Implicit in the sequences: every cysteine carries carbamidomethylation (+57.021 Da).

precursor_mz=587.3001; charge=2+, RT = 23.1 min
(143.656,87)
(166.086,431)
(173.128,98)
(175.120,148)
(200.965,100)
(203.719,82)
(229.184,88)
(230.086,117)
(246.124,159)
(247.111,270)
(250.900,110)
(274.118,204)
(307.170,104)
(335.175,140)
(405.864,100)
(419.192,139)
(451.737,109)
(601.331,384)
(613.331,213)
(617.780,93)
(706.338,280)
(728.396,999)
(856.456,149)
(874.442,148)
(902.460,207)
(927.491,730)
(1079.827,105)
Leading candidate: VM[Oxidation]AQPVIEDR (99%)
Molecular formula: C49H84N14O17S
Calculated mass: 1172.5860 Da
Error: -0.3 ppm
Intensity explained: 47%
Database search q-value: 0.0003
Taxon: Ferrimicrobium acidiphilum
Stretches of unproven order: V1-M2, P5-I7, E8-D9
Peak annotations:
175.120 y1+
247.111 b2+
307.170 y5-H2O++
419.192 y3+
613.331 y5-H2O+
728.396 y6+
856.456 y7+
927.491 y8+

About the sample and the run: The sample analysed here came from Ferrimicrobium acidiphilum DSM 19497. The digesting enzyme was trypsin. Mass spectrometer Orbitrap Fusion, fragmentation HCD.